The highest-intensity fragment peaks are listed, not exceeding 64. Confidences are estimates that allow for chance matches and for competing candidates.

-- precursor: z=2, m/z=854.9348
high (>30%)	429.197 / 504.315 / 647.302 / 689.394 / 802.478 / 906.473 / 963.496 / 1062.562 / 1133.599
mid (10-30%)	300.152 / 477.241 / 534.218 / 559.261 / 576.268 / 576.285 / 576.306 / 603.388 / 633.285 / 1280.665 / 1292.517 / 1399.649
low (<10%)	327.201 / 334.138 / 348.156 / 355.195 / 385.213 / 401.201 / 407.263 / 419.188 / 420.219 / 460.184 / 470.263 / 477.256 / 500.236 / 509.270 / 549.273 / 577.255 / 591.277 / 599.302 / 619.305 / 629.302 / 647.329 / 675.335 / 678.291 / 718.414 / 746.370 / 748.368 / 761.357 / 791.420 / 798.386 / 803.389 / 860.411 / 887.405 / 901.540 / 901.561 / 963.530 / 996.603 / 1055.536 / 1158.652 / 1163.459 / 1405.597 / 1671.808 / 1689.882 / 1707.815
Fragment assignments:
| m/z | ion |
|---|---|
| 407.26 | y3 |
| 504.32 | y4 |
| 603.39 | y5 |
| 718.41 | y6 |
| 906.47 | y8 |
| 963.50 | y9 |
| 1062.56 | y10 |
| 1133.60 | y11 |
| 1280.67 | y12 |
| 300.15 | b3 |
| 429.20 | b4 |
| 576.27 | b5 |
| 647.30 | b6 |
| 746.37 | b7 |
| 803.39 | b8 |
| 860.41 | b9 |
| 401.20 | a4 |
| 619.31 | a6 |
| 348.16 | AEF internal |
| 419.19 | AEFA internal |
Peptide: DIAEFAVGGMDVPLFK
Posterior probability: 99%
PTMs: none | Calculated mass: 1707.8542 Da | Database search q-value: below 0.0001 | Order taken from the database: D1-A3, L14-K16

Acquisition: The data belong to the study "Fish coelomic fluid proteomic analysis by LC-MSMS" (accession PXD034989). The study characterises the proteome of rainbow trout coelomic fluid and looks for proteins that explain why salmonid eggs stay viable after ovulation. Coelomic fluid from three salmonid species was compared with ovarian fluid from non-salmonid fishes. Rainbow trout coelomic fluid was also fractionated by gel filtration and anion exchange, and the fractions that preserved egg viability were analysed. The proteins had been digested by trypsin. Instrument of acquisition: timsTOF Pro.